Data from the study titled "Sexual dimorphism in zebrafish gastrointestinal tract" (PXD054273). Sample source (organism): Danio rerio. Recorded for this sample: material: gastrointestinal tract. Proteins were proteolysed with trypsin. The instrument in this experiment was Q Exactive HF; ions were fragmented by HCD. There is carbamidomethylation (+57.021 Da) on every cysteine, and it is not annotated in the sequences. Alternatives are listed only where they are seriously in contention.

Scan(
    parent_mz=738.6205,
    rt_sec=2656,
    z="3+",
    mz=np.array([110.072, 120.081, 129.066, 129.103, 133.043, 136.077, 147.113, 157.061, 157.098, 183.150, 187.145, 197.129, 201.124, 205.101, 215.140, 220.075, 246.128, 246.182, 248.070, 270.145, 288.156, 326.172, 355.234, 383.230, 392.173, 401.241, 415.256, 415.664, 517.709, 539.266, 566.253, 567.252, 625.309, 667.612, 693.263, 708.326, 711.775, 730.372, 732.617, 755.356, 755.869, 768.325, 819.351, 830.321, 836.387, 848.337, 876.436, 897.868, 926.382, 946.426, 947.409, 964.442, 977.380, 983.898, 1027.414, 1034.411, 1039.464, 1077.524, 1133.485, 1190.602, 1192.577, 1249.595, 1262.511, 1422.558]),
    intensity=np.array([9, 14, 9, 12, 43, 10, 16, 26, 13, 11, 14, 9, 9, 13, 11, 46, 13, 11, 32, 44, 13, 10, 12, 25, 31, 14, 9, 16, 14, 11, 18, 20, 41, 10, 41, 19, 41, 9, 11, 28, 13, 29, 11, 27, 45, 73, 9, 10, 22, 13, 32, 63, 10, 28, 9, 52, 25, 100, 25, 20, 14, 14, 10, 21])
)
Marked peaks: 110.072 imm H; 120.081 imm F; 129.103 int. GV-CO; 133.043 a1; 157.098 int. GV; 220.075 a2; 248.070 b2; 392.173 y3; 415.664 y7²⁺; 517.709 y9²⁺; 693.263 y6; 711.775 y12²⁺; 732.617 precursor-H2O³⁺; 768.325 y13²⁺; 830.321 y7; 848.337 y14²⁺; 897.868 y15²⁺; 926.382 y16²⁺; 977.380 y8; 983.898 y17²⁺; 1027.414 y18²⁺; 1034.411 y9; 1133.485 y10; 1262.511 y11; 1422.558 y12
Best match: CSN(+0.98)GVCICEVGFHGEDCGR
Reliability: very strong
PTMs: deamidation on N3 | Molecular formula: C86H132N28O33S4 | Matched intensity: 45% | Cleavages seen: 14 of 18 | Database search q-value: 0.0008 | Species: Danio rerio | Measured neutral mass: 2212.840 Da